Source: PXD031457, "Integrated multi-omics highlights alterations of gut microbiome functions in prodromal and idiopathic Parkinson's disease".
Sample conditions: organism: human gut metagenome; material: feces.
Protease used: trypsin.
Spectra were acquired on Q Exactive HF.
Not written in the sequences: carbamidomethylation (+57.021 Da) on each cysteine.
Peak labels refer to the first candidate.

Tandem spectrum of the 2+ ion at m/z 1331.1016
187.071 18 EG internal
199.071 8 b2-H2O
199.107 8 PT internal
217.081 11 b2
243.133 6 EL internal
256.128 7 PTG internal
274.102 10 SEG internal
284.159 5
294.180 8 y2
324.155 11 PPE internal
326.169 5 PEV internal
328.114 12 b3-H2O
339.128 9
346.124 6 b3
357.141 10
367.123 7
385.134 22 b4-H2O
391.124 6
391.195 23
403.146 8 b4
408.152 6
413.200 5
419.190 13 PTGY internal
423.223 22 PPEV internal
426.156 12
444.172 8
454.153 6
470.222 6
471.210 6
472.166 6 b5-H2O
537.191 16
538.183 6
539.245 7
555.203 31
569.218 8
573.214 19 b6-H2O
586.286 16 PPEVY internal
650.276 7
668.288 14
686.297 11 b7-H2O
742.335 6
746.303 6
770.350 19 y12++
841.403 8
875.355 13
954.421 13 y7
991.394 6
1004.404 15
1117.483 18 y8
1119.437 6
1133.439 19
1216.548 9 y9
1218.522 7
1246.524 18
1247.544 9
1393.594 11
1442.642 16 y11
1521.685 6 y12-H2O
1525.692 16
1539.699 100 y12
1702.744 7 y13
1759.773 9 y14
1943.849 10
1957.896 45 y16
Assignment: ESEGSTIPTGYPPEVYCEEELFK
ID confidence: confident, 98%
Competing matches: n/a
Explained intensity: 58%; Order not shown by the fragments: E1-S2, S5-I7, P8-T9, P13-E14, C17-L21, F22-K23